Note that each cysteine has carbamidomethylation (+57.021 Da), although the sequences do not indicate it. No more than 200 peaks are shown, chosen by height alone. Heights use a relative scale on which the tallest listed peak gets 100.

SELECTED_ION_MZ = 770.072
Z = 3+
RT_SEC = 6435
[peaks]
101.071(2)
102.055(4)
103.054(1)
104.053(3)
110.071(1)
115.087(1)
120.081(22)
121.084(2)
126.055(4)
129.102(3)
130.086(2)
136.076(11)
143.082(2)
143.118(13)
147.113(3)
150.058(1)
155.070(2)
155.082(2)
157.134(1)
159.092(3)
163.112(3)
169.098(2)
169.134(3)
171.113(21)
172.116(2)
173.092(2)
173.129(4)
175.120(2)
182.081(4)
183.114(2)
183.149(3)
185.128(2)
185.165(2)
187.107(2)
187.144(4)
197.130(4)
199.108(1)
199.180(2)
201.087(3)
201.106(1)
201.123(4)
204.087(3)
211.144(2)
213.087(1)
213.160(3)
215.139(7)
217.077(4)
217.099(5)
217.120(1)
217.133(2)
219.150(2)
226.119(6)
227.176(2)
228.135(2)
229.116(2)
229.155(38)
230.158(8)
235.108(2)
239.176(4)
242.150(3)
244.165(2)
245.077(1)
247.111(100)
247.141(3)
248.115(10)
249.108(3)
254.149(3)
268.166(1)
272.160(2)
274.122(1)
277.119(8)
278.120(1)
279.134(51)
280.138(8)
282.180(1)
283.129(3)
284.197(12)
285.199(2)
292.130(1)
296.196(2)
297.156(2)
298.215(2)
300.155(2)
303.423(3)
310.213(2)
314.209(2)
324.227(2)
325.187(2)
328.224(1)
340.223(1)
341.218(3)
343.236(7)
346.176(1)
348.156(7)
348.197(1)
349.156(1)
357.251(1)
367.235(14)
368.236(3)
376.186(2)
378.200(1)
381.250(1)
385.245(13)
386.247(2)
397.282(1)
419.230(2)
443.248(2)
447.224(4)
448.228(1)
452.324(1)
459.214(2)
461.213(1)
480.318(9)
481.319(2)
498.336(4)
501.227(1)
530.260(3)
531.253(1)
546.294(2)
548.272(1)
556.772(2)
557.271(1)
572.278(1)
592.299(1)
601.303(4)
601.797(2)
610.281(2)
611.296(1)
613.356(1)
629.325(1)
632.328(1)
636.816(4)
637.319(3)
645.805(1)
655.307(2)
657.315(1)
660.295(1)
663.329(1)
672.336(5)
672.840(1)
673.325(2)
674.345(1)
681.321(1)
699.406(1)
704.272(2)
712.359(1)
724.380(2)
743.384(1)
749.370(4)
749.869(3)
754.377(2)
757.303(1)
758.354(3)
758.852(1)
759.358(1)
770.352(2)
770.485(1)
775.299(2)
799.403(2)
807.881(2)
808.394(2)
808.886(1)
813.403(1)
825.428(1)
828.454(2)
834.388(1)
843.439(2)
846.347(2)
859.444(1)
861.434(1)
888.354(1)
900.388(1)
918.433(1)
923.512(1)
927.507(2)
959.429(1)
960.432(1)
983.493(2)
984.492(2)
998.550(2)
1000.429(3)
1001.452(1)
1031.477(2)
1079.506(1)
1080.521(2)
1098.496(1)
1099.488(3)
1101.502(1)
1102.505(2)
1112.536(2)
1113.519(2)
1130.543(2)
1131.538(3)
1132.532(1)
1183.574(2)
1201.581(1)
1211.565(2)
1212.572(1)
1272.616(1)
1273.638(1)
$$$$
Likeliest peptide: AVLTIDETGTEAAAATVLQVATY
Confidence in the match: very likely
Mods: none; Molecular formula: C101H166N24O37; Monoisotopic mass: 2307.1846 Da; Bonds covered: 7 of 22; Protein match: Alpha-1-antitrypsin 1-4 (Serpina1d, Q00897); Position in protein: 355-377; Organism: Mus musculus; Residues the ladder does not order: A1-V2, I5-D6, E7-T8, G9-A21
Peak labels: imm Q at 101.07; imm E at 102.06; imm Y at 136.08; a2 at 143.12; b2 at 171.11; b2 isotope at 172.12; y1 at 182.08; y2 at 283.13; b3 at 284.20; b3 isotope at 285.20; a4 at 357.25; b4-H2O at 367.24; b4-H2O isotope at 368.24; b4 at 385.25; b4 isotope at 386.25; b5-H2O at 480.32; b5-H2O isotope at 481.32; b6 at 613.36; b8 at 843.44

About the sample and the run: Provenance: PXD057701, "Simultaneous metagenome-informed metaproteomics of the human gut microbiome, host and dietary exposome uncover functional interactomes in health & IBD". The study covers Homo sapiens and Mus musculus. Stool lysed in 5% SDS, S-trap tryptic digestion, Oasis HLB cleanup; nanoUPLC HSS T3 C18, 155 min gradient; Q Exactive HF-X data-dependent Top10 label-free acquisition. Digestion enzyme: trypsin. The peptide ions were fragmented by HCD.